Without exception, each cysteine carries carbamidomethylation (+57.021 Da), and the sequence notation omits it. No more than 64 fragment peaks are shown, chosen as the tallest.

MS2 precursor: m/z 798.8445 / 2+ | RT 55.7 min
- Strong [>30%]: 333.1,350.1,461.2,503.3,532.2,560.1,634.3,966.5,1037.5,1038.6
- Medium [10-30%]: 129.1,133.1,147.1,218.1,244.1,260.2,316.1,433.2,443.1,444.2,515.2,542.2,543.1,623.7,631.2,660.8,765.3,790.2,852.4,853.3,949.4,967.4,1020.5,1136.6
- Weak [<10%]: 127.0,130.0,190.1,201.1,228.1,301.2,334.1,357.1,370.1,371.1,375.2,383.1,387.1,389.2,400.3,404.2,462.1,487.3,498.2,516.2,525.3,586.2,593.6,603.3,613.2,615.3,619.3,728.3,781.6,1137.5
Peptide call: CGDQVANSMMNEIK [firm]
Mass error: +0.2 ppm
Intensity explained: 72%
Protein match: DNA-directed RNA polymerase subunit beta' (rpoC, A0A147I2Q2)
Position in protein: 688-701
Neutral mass: 1595.674 Da
Explained peaks: 147.1 y1, 260.2 y2, 389.2 y3, 503.3 y4, 634.3 y5, 765.3 y6, 852.4 y7, 966.5 y8, 1037.5 y9, 1136.6 y10, 218.1 b2, 333.1 b3, 461.2 b4, 560.1 b5, 631.2 b6, 129.1 y1-18, 949.4 y8-17, 1020.5 y9-17, 201.1 b2-17, 443.1 b4-18, 444.2 b4-17, 542.2 b5-18, 543.1 b5-17, 613.2 b6-18, 728.3 b7-17, 133.1 a1, 190.1 a2, 433.2 a4, 532.2 a5, 603.3 a6, 462.1 b4 isotope, 853.3 y7 isotope, 967.4 y8 isotope, 1038.6 y9 isotope, 1137.5 y10 isotope

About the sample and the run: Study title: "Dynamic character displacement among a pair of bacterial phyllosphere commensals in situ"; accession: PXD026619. Species listed for the study: Rhizobium sp. Leaf68 and Sphingomonas sp. Leaf257. Peptides were generated by digestion with trypsin. Fragmentation: HCD; instrument: Orbitrap Fusion. Low-resolution MS/MS; allow 0.5 m/z on fragment masses.